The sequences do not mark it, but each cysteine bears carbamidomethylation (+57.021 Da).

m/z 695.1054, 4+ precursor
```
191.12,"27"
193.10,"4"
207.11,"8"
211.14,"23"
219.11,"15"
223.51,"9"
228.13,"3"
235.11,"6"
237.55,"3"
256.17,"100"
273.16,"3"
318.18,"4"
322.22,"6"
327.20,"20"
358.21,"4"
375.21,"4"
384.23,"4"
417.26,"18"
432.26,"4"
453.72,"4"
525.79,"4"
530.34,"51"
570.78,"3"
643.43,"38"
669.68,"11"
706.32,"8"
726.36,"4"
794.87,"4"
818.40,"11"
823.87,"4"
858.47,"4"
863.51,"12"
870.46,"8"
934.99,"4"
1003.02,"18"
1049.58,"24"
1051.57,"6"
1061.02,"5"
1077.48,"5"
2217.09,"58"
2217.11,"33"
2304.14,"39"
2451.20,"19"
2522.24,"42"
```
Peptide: GVVAFSPDHETRVAFDGEGYILNRK
Confidence: fairly confident, 90%
Lower-ranked matches: none close
Elemental formula: C124H189N35O38
Precursor mass error: -0.3 ppm
Intensity explained: 71%
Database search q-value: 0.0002
Source protein: Putative digeranylgeranylglycerophospholipid reductase (NVIE_012510, A0A060HFV5)
Location: 87-111
Order not fixed by the main ion series: G1-V3, P7-D8, H9-D16, G17-E18, G19-Y20, N23-K25
Fragment annotation: 191.12 (internal AF-28), 207.11 (internal FS-28), 219.11 (internal AF), 228.13 (internal LN), 235.11 (internal FS), 256.17 (b3), 318.18 (internal VAF), 322.22 (y5^2+), 327.20 (b4), 417.26 (y3), 432.26 (y7^2+), 530.34 (y4), 643.43 (y5), 863.51 (y7), 1003.02 (y17^2+), 1049.58 (y9), 2217.11 (y19), 2304.14 (y20), 2451.20 (y21), 2522.24 (y22)

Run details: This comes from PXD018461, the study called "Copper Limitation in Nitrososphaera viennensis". Taxon: Nitrososphaera viennensis EN76. Sample details: strain: EN76; material: cells; treatment: copper limitation (TETA chelator); time: 13 days; extract: TRIzol protein extract. Protease: trypsin. Instrument used: Q Exactive Plus. Multiply charged fragments may be listed at their singly charged m/z, since the data were charge-deconvoluted.